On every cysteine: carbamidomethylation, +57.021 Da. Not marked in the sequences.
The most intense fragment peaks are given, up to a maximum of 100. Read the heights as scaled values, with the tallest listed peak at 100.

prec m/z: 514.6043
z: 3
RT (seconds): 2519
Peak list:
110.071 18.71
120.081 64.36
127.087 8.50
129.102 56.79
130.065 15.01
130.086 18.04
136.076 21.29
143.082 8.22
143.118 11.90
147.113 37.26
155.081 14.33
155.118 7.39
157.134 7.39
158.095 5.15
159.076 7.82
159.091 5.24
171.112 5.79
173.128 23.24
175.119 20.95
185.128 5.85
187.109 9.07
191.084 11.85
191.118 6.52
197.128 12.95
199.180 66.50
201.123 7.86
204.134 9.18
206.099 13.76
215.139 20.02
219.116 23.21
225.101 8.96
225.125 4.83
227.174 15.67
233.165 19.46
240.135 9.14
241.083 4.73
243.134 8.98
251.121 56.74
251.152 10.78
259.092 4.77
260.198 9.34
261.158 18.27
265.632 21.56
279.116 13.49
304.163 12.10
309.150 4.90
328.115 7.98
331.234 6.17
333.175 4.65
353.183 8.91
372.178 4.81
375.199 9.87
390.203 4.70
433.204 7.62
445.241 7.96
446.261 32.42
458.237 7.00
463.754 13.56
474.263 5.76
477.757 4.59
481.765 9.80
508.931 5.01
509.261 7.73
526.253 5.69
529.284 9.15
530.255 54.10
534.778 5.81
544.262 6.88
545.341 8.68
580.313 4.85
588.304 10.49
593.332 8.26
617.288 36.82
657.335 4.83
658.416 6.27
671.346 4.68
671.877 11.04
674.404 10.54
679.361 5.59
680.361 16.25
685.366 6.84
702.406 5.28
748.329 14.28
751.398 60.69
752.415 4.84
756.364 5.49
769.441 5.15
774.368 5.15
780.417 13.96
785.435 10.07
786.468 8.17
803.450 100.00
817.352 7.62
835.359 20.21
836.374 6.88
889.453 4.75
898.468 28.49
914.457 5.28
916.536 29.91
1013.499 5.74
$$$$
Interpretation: IRVCVGT(-h2o)WNVNGGK
Probability: 0.85
Mods: dehydration on T7
Molecular formula: C67H108N22O18S
Monoisotopic mass: 1540.7933 Da
Error: -1.4 ppm
Share of listed intensity explained: 20%
Annotation: b7-17 751.398; y1-18 129.102; y1 147.113; y3 261.158; y1-17 130.086; y6 588.304; y4 375.199; y2 204.134; b4 529.284; y2-17 187.109; b2-17^2 127.087; precursor-17^3 iso1 509.261; b9^2 534.778; y5 474.263; y10 1013.499; b9-17^2 526.253; y9 914.457; immonium W 159.091; precursor-17^3 508.931; b8^2 477.757

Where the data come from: The study covers Homo sapiens and Mus musculus. Conditions of this sample: strain: C57BL/6; material: cerebellum; genotype: wild type; extract: whole tissue lysate (8 M urea); method: Orbitrap Exploris 480. Proteolytic enzyme: trypsin. MS2 fragmentation method: HCD.